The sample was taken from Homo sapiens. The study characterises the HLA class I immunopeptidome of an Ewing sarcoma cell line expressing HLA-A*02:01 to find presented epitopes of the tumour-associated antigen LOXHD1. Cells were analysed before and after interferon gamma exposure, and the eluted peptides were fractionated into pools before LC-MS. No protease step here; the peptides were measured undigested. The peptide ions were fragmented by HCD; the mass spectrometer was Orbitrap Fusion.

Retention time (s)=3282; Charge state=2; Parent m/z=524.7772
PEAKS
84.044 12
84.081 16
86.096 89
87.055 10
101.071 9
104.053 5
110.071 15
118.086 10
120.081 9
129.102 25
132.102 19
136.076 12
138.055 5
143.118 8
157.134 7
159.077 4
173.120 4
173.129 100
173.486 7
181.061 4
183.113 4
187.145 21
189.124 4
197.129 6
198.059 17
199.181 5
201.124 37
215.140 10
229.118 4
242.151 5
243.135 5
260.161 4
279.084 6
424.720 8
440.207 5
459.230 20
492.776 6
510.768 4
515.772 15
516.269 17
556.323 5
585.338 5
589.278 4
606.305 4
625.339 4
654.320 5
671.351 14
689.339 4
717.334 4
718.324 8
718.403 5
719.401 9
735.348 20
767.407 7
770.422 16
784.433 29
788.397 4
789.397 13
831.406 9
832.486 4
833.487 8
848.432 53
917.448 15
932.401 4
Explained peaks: 173.129 = a2, 86.096 = immonium L/I, 848.432 = y7, 201.124 = b2, 784.433 = y7-CH4SO, 459.230 = b8 2+, 735.348 = y6, 132.102 = y1, 516.269 = precursor-NH3 2+, 917.448 = b8, 515.772 = precursor-H2O 2+, 671.351 = y6-CH4SO, 789.397 = b7, 84.044 = immonium Q-NH3, 831.406 = y7-NH3, 101.071 = immonium Q, 718.324 = y6-NH3, 424.720 = y7 2+, 492.776 = precursor-CH4SO 2+, 243.135 = y2-NH3, 104.053 = immonium M, 242.151 = y2-H2O, 556.323 = y5-CH4SO, 585.338 = b5, 260.161 = y2, 717.334 = y6-H2O, 183.113 = b2-H2O, 625.339 = b6-NH3, 229.118 = int. LD
Interpretation: SLLDRGM(+15.99)QL, probability 99%
PTMs: oxidation on M7; Calculated mass: 1047.5383 Da; Intensity explained: 65%; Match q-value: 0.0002; Protein: Bridge-like lipid transfer protein family member 1 (BLTP1, Q2LD37)